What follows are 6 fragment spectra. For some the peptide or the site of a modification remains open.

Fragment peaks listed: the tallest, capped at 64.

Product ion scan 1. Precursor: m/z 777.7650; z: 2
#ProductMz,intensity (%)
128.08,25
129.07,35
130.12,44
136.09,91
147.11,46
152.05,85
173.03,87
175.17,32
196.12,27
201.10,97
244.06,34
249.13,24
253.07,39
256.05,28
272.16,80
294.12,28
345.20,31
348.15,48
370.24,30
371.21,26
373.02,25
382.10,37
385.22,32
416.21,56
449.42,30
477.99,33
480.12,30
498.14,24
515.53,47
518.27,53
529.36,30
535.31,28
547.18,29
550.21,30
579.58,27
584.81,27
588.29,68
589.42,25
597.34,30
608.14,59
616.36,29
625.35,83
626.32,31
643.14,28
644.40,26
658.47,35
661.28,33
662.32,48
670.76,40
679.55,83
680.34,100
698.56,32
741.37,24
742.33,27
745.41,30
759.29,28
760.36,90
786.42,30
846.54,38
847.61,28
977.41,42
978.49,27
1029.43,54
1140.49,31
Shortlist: no reliable match

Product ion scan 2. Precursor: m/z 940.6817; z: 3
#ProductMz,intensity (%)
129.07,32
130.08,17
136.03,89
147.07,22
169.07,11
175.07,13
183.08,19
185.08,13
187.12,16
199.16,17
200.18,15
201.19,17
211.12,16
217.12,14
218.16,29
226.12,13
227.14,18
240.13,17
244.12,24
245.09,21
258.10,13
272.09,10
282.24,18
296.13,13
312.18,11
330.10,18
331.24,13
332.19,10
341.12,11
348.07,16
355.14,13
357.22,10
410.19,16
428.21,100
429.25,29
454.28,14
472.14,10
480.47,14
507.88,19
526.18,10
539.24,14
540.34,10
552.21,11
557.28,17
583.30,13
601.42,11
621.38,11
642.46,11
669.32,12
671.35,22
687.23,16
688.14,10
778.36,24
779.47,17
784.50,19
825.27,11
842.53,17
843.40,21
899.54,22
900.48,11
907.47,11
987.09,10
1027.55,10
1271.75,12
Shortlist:
1. EKS[Phospho]S[Phospho]DDTT[Phospho]DAQMDEQDLNEPLAK (confidence 0.50)
2. EKS[Phospho]SDDT[Phospho]T[Phospho]DAQMDEQDLNEPLAK (confidence 0.25)
3. EKSS[Phospho]DDT[Phospho]T[Phospho]DAQMDEQDLNEPLAK (confidence 0.25)
Marked peaks under the best match: 147.07 = y1, 218.16 = y2, 331.24 = y3, 428.21 = y4, 557.28 = y5, 671.35 = y6, 784.50 = y7, 899.54 = y8, 1027.55 = y9, 258.10 = b2, 129.07 = y1-H2O, 240.13 = b2-H2O, 825.27 = b7-H3PO4, 429.25 = y4 isotope, 900.48 = y8 isotope

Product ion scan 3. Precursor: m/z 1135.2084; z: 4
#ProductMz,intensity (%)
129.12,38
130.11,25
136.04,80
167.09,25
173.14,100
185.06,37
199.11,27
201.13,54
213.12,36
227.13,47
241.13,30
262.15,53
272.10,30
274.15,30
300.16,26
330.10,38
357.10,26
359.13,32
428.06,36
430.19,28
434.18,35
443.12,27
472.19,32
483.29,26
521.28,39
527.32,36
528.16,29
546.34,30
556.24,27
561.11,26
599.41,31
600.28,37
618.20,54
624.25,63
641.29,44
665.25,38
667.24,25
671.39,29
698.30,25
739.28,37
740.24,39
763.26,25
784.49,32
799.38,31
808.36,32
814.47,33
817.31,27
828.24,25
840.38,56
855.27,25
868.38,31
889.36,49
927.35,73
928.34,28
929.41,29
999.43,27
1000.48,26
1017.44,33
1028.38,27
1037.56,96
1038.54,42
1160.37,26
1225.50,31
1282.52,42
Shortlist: no peptide assigned

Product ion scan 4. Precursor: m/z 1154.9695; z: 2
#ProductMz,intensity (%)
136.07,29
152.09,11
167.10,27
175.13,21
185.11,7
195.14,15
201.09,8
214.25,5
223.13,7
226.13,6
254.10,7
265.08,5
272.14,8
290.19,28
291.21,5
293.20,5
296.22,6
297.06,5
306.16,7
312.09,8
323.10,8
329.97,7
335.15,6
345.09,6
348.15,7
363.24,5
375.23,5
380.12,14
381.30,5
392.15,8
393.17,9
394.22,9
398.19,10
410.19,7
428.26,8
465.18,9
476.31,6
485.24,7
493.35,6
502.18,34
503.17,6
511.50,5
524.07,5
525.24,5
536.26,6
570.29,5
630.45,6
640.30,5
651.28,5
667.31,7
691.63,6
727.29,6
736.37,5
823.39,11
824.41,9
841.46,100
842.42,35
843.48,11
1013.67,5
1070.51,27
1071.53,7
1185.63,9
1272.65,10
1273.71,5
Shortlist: no reliable match

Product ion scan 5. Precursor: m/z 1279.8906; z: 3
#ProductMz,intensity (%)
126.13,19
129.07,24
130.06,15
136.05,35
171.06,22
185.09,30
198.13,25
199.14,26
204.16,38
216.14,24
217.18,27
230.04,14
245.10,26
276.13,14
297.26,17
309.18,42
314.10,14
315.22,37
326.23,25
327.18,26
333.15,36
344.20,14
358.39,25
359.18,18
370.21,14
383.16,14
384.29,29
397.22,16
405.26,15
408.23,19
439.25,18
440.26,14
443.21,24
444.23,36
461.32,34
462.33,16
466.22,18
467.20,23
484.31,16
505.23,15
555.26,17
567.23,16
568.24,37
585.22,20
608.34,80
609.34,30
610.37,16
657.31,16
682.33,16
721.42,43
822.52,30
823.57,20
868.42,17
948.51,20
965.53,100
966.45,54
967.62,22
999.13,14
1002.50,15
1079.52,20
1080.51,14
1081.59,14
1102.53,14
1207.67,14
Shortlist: unknown

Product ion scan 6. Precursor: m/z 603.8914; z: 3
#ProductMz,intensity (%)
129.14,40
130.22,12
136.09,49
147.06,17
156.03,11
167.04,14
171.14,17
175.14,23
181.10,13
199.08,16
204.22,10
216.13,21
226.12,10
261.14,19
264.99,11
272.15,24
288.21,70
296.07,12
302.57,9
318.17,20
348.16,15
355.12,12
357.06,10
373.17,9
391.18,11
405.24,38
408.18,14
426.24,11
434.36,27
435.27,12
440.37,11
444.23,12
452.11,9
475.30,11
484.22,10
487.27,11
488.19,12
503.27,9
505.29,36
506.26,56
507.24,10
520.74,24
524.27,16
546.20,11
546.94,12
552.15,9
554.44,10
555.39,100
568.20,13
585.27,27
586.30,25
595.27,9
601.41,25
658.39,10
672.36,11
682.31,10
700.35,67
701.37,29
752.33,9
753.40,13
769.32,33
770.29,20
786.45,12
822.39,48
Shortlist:
1. SQSSDT[Phospho]EQPS[Phospho]PTSGGGK (confidence 0.40)
2. SQSS[Phospho]DTEQPS[Phospho]PTSGGGK (confidence 0.15)
3. SQSSDT[Phospho]EQPSPT[Phospho]SGGGK (confidence 0.15)
4. SQS[Phospho]SDTEQPS[Phospho]PTSGGGK (confidence 0.15)
5. another sequence or form (confidence 0.15)
Marked peaks under the best match: 147.06 = y1, 204.22 = y2, 261.14 = y3, 318.17 = y4, 405.24 = y5, 506.26 = y6, 434.36 = y9^2, 216.13 = b2, 505.29 = b5, 520.74 = b9^2, 129.14 = y1-H2O, 585.27 = y7-H2O, 672.36 = y8-H3PO4, 199.08 = b2-NH3, 373.17 = b4-NH3, 555.39 = b10-H3PO4^2, 488.19 = b5-NH3 or y6-H2O, 507.24 = y6 isotope

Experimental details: Derived from Mus musculus. What were the spectra measured on? Orbitrap Fusion Lumos. Fragment tolerance: 0.5 m/z.